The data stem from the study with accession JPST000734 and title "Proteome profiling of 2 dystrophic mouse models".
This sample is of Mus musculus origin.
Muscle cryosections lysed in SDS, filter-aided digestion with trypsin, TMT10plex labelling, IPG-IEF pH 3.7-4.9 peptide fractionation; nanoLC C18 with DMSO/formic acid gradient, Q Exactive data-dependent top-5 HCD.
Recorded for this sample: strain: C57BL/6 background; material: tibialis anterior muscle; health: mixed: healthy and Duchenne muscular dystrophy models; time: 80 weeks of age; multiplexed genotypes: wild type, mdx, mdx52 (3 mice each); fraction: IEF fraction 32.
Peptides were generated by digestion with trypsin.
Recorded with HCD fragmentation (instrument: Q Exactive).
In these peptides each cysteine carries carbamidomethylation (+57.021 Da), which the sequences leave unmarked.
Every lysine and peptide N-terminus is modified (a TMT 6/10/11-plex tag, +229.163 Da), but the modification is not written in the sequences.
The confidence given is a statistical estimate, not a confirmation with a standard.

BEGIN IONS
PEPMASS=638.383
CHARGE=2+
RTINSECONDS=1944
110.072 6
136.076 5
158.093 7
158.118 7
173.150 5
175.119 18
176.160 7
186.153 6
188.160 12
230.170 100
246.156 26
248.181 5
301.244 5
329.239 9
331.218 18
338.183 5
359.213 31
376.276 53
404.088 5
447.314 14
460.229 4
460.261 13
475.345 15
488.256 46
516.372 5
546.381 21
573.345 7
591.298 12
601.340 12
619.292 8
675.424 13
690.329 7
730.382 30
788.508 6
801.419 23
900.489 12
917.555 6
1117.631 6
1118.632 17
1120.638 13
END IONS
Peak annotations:
ion	m/z
y1 +K	376.276
y2 +V	475.345
y3 +A	546.381
y4 +E	675.424
y5 +I	788.508
y6 +E	917.555
b1 +E	359.213
b2 +E	488.256
b3 +I	601.340
b4 +E	730.382
b5 +A	801.419
b6 +V	900.489
a1	331.218
a2	460.261
a3	573.345
cleaved tag	230.170
Match: EEIEAVK (confidence 80%); EELEAVK (confidence 15%)
Neutral mass: 1274.751 Da